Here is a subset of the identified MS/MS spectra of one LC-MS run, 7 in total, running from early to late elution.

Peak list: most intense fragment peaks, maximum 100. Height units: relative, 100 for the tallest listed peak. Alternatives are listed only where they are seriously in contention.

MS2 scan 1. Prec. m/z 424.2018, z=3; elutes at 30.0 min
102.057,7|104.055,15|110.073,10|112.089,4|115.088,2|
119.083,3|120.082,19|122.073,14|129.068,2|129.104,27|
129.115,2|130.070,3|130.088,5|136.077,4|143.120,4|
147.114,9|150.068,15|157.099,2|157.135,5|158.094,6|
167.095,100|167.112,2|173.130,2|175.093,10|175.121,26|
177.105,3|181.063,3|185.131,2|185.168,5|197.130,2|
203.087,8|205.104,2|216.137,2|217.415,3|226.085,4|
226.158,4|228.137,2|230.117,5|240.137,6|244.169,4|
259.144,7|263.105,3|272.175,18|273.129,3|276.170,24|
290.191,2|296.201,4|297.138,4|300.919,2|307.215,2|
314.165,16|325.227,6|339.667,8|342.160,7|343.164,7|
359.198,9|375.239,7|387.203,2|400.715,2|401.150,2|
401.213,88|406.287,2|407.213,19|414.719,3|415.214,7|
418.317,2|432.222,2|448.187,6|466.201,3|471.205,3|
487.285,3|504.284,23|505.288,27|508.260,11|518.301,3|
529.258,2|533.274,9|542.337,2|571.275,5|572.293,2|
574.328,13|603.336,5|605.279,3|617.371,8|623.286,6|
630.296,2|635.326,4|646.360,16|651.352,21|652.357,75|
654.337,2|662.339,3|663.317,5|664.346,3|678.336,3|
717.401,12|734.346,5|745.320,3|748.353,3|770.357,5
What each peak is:
175.12  y1+ +R
276.17  y2+ +T
407.21  y3+ +M
508.26  y4+ +T
623.29  y5+ +D
770.36  y6+ +F
571.28  y9++ +NEK
158.09  y1-NH3+
259.14  y2-NH3+
605.28  y5-H2O+
226.09  b2-H2O+
630.30  b5-H2O+
745.32  b6-H2O+
102.06  a1+
104.06  immonium M
112.09  immonium R-NH3
120.08  immonium F
129.12  immonium R
Call: ENEKFDTMTR - 99%
Likely interfering peptide: MALTQER, 2+, precursor 424.72. Ions: b2+ 203.09, y3+ 432.22, y4+ 533.27, y5+ 646.36, y6+ 717.40

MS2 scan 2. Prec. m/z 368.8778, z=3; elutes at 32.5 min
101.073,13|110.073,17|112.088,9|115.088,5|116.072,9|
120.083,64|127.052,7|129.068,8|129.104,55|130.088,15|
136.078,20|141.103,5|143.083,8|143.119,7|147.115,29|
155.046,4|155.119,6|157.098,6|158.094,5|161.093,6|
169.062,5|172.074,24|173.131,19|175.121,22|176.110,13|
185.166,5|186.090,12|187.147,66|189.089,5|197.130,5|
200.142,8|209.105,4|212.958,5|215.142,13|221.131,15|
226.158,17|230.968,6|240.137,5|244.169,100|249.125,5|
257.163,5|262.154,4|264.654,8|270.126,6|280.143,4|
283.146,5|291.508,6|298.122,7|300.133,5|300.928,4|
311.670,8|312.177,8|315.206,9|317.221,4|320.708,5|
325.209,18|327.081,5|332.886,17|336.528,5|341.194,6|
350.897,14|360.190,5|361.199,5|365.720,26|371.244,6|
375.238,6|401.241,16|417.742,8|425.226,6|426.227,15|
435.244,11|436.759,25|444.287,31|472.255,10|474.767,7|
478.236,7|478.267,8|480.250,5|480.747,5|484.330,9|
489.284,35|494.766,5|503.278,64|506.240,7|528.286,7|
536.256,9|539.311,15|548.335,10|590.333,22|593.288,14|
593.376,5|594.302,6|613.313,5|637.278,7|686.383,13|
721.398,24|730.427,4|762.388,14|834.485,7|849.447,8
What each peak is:
147.12  y1+ +K
244.17  y2+ +P
315.21  y3+ +A
478.27  y4+ +Y
593.29  y5+ +D
721.40  y6+ +K
361.20  y6++
834.49  y7+ +I
417.74  y7++
474.77  y8++ +N
503.28  y9++ +G
157.10  b2+ +VG
130.09  y1-NH3+
226.16  y2-H2O+
494.77  y9-NH3++
129.10  a2+
478.24  internal KDYA
136.08  immonium Y
Call: VGNIKDYAPK - 99%
Likely interfering peptide: AGQYFINHR, 3+, precursor 369.20. Ions: b2+ 129.07, y1+ 175.12, y3+ 426.23, y4+ 539.31, y5+ 686.38, y6+ 849.45

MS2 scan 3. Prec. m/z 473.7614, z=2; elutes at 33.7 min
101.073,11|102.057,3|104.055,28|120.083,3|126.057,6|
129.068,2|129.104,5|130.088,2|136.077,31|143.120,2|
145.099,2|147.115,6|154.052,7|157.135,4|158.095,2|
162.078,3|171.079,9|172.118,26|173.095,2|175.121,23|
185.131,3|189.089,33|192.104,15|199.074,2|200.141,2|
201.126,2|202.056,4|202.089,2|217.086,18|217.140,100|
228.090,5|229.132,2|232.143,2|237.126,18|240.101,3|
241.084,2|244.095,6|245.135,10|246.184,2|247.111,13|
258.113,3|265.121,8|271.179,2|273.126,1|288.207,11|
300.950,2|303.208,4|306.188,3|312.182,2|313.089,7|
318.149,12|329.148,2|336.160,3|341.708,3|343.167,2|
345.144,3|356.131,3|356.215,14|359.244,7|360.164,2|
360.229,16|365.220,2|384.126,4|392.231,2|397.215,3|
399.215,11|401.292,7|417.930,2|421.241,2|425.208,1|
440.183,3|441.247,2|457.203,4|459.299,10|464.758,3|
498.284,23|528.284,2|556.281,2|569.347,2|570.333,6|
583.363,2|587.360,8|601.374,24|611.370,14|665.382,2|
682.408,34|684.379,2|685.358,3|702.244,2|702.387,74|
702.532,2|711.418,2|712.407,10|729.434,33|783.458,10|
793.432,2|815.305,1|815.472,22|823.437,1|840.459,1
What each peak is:
147.12  y1+ +K
246.18  y2+ +V
303.21  y3+ +G
360.23  y4+ +G
459.30  y5+ +V
587.36  y6+ +Q
702.39  y7+ +D
815.47  y8+ +I
245.14  b2+ +MI
360.16  b3+ +D
129.10  y1-H2O+
130.09  y1-NH3+
570.33  y6-NH3+
684.38  y7-H2O+
685.36  y7-NH3+
217.14  a2+
464.76  parent-H2O++
343.17  internal DQV
101.07  immonium Q
104.06  immonium M
Call: MIDQVGGVK - 99%

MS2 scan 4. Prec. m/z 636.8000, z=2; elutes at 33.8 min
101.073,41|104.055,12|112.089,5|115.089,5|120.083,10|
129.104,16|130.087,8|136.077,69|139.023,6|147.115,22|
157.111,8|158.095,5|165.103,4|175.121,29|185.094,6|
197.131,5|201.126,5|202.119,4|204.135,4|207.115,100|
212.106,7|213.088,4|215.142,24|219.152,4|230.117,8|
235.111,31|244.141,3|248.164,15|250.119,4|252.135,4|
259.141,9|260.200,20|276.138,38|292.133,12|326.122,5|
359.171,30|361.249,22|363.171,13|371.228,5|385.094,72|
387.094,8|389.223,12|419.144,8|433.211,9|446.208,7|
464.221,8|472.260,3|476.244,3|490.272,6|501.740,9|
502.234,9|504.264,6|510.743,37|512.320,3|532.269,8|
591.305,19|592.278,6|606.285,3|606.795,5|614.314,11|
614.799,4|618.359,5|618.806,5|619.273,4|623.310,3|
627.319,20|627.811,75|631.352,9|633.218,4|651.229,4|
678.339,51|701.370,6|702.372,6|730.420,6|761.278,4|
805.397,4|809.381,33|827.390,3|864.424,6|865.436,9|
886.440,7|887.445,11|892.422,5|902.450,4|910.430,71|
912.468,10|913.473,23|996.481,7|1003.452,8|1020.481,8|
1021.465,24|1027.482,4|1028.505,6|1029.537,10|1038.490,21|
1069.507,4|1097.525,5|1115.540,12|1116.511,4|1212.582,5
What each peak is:
147.12  y1+ +K
260.20  y2+ +I
591.31  y5+ +SDE
678.34  y6+ +S
809.38  y7+ +M
910.43  y8+ +T
1038.49  y9+ +Q
235.11  b2+ +AY
363.17  b3+ +Q
464.22  b4+ +T
129.10  y1-H2O+
130.09  y1-NH3+
892.42  y8-H2O+
1020.48  y9-H2O+
1021.47  y9-NH3+
510.74  y9-H2O++
592.28  y10-H2O++
446.21  b4-H2O+
207.12  a2+
202.12  internal QT-CO
212.11  internal QT-H2O
230.12  internal QT
292.13  internal YQ
419.14  internal SSDE
101.07  immonium Q
104.06  immonium M
136.08  immonium Y
Call: AYQTMSSDEIK - 99%

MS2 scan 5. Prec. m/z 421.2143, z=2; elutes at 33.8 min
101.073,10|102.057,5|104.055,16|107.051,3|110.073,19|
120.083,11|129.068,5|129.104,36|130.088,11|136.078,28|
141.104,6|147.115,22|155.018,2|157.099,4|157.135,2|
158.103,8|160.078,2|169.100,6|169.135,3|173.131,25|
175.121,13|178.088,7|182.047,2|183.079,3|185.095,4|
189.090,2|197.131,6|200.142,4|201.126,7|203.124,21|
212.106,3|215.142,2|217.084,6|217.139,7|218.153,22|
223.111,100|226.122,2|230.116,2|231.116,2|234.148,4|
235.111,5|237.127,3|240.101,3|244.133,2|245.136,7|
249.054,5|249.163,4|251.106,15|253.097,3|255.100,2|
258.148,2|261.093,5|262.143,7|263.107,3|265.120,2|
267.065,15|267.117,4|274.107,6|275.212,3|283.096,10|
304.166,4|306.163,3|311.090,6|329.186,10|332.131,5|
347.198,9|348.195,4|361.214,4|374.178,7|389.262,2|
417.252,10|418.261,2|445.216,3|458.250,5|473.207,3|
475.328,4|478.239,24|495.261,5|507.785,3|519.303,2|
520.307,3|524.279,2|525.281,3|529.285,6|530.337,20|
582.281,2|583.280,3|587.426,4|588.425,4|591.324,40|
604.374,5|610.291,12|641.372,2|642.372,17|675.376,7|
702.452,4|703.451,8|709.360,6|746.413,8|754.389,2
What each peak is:
147.12  y1+ +K
218.15  y2+ +A
347.20  y3+ +E
478.24  y4+ +M
591.32  y5+ +I
754.39  y6+ +Y
251.11  b2+ +SY
129.10  y1-H2O+
130.09  y1-NH3+
200.14  y2-H2O+
201.13  y2-NH3+
329.19  y3-H2O+
223.11  a2+
332.13  internal MEA
374.18  internal IME
445.22  internal IMEA
102.06  immonium E
104.06  immonium M
136.08  immonium Y
Call: SYIMEAK - 99%
Likely interfering peptide: MVDFNSK, 2+, precursor 420.71. Ions: y2+ 234.15, y3+ 348.20, y4+ 495.26, y5+ 610.29, y6+ 709.36

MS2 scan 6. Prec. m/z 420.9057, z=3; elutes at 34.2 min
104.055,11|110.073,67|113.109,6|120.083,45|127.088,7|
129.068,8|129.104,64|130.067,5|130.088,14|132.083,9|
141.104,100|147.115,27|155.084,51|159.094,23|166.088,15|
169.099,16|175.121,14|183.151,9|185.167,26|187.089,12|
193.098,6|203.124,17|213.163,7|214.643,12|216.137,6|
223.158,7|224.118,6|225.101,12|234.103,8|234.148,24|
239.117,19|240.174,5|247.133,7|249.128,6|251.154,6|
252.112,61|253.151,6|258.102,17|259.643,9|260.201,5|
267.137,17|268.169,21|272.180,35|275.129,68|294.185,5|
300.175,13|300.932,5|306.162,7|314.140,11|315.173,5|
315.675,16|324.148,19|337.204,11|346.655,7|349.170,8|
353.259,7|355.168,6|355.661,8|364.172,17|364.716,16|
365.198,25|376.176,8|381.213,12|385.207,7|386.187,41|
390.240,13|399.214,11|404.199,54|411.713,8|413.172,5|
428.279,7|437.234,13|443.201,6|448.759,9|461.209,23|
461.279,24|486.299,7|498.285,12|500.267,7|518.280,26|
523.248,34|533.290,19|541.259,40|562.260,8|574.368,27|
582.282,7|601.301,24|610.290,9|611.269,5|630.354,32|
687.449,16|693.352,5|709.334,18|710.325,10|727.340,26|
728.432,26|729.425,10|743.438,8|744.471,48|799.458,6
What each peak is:
147.12  y1+ +K
294.19  y2+ +F
518.28  y4+ +HS
259.64  y4++
364.72  y6++ +PI
799.46  y7+ +A
448.76  y8++ +P
252.11  b3+ +GGH
365.20  b4+ +I
533.29  b6+ +PA
315.68  b7++ +P
129.10  y1-H2O+
130.09  y1-NH3+
500.27  y4-H2O+
234.10  b3-H2O+
224.12  a3+
337.20  a4+
110.07  immonium H
120.08  immonium F
Call: GGHIPAPIHSFK - 99%

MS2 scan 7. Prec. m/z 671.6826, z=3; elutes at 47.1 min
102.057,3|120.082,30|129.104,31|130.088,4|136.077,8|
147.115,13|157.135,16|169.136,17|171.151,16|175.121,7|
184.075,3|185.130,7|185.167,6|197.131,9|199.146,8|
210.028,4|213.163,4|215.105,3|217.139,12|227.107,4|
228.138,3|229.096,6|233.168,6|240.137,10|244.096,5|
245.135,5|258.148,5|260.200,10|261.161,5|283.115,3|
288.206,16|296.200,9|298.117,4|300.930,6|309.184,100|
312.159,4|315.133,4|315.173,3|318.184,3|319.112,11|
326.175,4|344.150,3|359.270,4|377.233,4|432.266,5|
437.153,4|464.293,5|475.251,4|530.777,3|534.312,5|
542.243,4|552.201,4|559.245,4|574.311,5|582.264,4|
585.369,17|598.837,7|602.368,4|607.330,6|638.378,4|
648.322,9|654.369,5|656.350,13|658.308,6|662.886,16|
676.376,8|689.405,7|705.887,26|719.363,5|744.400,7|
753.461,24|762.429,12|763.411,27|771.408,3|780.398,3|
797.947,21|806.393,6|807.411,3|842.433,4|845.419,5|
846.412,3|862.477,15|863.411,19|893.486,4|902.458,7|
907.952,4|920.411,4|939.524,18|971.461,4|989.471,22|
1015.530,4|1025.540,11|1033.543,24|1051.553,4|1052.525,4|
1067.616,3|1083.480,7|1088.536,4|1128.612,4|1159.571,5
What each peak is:
175.12  y1+ +R
288.21  y2+ +I
648.32  y5+ +NMD
719.36  y6+ +A
806.39  y7+ +S
863.41  y8+ +G
907.95  y17++
199.15  b2+ +VV
780.40  b7+
893.49  b8+ +I
1051.55  b10+ +GT
1033.54  b10-H2O+
171.15  a2+
102.06  immonium E
Call: VVSIDHEIGTVGSANMDIR - 90%

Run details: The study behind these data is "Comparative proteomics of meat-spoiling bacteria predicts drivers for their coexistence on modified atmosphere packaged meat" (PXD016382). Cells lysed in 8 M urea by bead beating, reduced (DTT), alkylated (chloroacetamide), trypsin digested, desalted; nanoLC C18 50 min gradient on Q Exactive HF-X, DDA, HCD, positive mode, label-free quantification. Sample conditions: material: bacterial cells; medium: meat simulation medium; time: exponential growth phase. The peptides result from digestion with trypsin. Which instrument and fragmentation? Q Exactive HF-X and HCD.